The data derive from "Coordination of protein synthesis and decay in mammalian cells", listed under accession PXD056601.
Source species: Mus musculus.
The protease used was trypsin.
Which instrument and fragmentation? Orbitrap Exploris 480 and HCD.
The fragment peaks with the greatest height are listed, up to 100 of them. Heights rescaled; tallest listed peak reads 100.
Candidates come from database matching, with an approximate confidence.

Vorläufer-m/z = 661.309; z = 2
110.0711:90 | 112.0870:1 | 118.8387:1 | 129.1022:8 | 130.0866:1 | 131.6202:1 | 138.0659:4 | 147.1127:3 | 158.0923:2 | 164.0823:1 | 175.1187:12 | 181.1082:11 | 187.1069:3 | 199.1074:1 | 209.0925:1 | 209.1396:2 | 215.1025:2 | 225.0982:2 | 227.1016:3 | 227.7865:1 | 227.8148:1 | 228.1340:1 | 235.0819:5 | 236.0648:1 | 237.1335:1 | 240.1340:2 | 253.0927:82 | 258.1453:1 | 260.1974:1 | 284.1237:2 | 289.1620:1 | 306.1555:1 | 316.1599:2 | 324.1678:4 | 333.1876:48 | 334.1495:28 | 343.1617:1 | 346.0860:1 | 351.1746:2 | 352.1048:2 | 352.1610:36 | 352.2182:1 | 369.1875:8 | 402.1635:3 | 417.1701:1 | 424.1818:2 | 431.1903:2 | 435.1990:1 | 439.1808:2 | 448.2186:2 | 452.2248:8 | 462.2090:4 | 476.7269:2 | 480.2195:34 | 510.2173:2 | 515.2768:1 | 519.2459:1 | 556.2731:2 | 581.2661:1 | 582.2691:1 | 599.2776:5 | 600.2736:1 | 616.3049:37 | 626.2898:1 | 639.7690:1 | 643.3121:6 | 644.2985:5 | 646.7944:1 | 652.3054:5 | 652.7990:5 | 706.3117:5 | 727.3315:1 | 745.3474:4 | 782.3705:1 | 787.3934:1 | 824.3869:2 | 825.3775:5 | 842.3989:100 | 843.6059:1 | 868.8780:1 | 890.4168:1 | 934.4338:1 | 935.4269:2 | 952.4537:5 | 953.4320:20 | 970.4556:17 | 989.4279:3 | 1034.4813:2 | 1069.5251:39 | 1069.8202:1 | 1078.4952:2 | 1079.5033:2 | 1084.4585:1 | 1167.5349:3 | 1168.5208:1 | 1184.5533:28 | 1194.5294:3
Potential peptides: {"HDVQPEPADGTR": "99%"}
Modified residues: none
Molecular formula: C54H84N18O21
Calculated mass: 1320.6058 Da
Bond coverage: 10 of 11
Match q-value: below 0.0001
Protein's organism: Mus musculus
Peak labels: 175.1187 [y1] | 333.1876 [y3] | 448.2186 [y4] | 519.2459 [y5] | 616.3049 [y6] | 745.3474 [y7] | 842.3989 [y8] | 970.4556 [y9] | 1069.5251 [y10] | 1184.5533 [y11] | 253.0927 [b2] | 352.1610 [b3] | 480.2195 [b4] | 706.3117 [b6] | 989.4279 [b9] | 158.0923 [y1-NH3] | 316.1599 [y3-NH3] | 431.1903 [y4-NH3] | 599.2776 [y6-NH3] | 727.3315 [y7-H2O] | 824.3869 [y8-H2O] | 825.3775 [y8-NH3] | 952.4537 [y9-H2O] | 953.4320 [y9-NH3] | 476.7269 [y9-H2O 2+] | 1167.5349 [y11-NH3] | 235.0819 [b2-H2O] | 334.1495 [b3-H2O] | 462.2090 [b4-H2O] | 225.0982 [a2] | 324.1678 [a3] | 452.2248 [a4] | 652.3054 [p-H2O 2+] | 652.7990 [p-NH3 2+] | 187.1069 [internal DV-CO] | 199.1074 [internal PE-CO] | 209.0925 [internal PE-H2O] | 215.1025 [internal DV] | 227.1016 [internal PE] | 228.1340 [internal VQ] | 284.1237 [internal PAD] | 343.1617 [internal DVQ] | 510.2173 [internal PEPAD] | 110.0711 [imm H] | 112.0870 [imm R-NH3]